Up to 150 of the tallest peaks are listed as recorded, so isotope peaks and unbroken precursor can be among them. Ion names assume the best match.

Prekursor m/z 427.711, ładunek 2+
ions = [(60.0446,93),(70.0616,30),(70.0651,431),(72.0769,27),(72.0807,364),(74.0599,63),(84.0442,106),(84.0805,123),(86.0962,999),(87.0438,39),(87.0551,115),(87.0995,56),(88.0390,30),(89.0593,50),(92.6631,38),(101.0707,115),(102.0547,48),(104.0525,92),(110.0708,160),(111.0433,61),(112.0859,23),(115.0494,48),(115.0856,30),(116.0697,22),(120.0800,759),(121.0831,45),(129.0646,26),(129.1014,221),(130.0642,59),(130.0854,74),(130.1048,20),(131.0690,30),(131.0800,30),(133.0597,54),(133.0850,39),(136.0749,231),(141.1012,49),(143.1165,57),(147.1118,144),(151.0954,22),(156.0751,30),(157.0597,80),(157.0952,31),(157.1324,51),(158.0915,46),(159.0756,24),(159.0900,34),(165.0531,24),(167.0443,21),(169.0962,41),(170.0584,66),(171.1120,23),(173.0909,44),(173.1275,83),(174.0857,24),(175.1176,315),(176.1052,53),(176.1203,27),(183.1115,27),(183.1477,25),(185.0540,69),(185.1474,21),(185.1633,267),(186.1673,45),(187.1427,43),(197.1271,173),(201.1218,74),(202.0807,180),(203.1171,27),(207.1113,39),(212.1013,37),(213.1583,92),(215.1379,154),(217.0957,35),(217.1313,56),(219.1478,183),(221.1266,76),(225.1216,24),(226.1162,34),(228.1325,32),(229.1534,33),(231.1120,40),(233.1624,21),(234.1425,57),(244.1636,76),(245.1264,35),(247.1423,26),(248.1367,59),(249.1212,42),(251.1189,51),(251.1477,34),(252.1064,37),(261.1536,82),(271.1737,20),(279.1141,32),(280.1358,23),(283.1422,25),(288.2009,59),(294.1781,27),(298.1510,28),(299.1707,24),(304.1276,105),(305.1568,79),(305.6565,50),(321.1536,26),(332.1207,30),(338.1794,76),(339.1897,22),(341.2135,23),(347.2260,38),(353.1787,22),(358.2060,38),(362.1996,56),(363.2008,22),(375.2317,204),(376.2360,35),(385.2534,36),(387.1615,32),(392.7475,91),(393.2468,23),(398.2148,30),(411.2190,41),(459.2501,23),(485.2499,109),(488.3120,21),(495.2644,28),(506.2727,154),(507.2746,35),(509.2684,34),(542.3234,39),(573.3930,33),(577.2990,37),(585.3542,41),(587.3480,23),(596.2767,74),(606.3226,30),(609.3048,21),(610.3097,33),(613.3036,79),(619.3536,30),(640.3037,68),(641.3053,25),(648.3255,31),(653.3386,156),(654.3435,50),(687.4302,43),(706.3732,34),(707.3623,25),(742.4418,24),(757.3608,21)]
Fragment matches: y1+ = 175.1176 | y2+ = 288.2009 | y3+ = 375.2317 | y4+ = 506.2727 | y5+ = 653.3386 | b2+ = 202.0807 | y1-NH3+ = 158.0915 | y2-NH3+ = 271.1737 | y3-NH3+ = 358.2060 | y4-NH3++ = 245.1264 | b2-NH3+ = 185.0540 | b3-NH3+ = 332.1207 | a1+ = 60.0446 | a2+ = 174.0857 | a3+ = 321.1536 | immonium L/I = 86.0962 | immonium N = 87.0551 | immonium M = 104.0525 | immonium R-NH3 = 112.0859 | immonium F = 120.0800 | immonium L/I iso1 = 87.0995 | immonium F iso1 = 121.0831 | y1+ iso1 = 176.1203 | y3+ iso1 = 376.2360 | y4+ iso1 = 507.2746 | y5+ iso1 = 654.3435
Matches:
1. SNFMSIR (confidence 99%)
Elemental formula: C36H59N11O11S | Intensity explained: 34% | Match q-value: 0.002 | Protein's organism: Homo sapiens | Observed mass: 853.407 Da | Specificity: one end was not made by the enzyme | Order taken from the database: S1-N2

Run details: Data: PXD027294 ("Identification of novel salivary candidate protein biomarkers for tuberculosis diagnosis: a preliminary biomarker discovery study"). The origin of the sample is Homo sapiens. Recorded for this sample: material: saliva. The digesting enzyme was trypsin. The measurements used Q Exactive as the mass spectrometer and HCD for fragmentation.